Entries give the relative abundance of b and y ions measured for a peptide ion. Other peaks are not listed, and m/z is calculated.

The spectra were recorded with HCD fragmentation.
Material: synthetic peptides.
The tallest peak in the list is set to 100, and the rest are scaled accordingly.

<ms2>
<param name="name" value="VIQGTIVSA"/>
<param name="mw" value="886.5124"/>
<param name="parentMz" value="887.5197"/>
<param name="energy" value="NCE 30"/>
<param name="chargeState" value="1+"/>
<m_z>213.160 276.155 341.218 398.240 499.287 612.372 711.440</m_z>
<ab>33 11 51 26 100 36 7</ab>
<ann>"b2" "y3" "b3" "b4" "b5" "b6" "b7"</ann>
</ms2>

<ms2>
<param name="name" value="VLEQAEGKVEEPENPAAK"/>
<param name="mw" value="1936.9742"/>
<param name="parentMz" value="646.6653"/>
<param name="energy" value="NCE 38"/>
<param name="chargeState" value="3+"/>
<m_z>147.113 213.160 218.150 289.187 315.166 342.202 363.693 386.240 500.283 629.325 634.828 699.349 726.378 734.868 798.897 855.421 863.418 984.463 1083.532 1211.627 1212.611 1268.648 1397.691</m_z>
<ab>17 69 32 8 7 5 16 98 29 12 6 3 100 7 2 25 2 37 33 3 2 12 2</ab>
<ann>"y1" "b2" "y2" "y3" "y6++" "b3" "y7++" "y4" "y5" "y6" "y12++" "y13++" "y7" "y14++" "y15++" "y8" "y16++" "y9" "y10" "y11" "b11" "y12" "y13"</ann>
</ms2>

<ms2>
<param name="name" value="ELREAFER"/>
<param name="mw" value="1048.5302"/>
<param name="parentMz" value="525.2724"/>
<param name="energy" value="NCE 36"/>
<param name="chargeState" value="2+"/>
<m_z>175.119 243.134 304.162 399.235 404.209 451.230 460.751 522.267 528.278 599.315 651.310 746.383 875.426</m_z>
<ab>74 3 8 9 7 20 100 39 7 17 49 30 30</ab>
<ann>"y1" "b2" "y2" "b3" "y6++" "y3" "y7++" "y4" "b4" "b5" "y5" "b6" "b7"</ann>
</ms2>

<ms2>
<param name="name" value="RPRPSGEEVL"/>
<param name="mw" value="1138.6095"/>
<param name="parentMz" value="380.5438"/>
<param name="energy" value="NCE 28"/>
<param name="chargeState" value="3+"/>
<m_z>132.102 326.188 390.709 455.230 504.765 780.411 909.454</m_z>
<ab>16 1 14 100 15 1 3</ab>
<ann>"y1" "b6++" "b7++" "b8++" "b9++" "b7" "b8"</ann>
</ms2>

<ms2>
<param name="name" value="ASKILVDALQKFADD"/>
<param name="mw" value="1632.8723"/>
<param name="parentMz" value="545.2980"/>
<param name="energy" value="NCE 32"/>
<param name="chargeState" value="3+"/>
<m_z>134.045 159.076 249.072 287.171 362.169 364.221 400.255 418.711 467.177 513.340 595.272 612.408 723.331 727.435 738.409 798.472 836.415 907.452 1022.479</m_z>
<ab>100 25 66 19 16 18 45 13 22 53 87 28 89 61 12 96 25 10 14</ab>
<ann>"y1" "b2" "y2" "b3" "y6++" "b7++" "b4" "y7++" "y4" "b5" "y5" "b6" "y6" "b7" "y13++" "b8" "y7" "y8" "y9"</ann>
</ms2>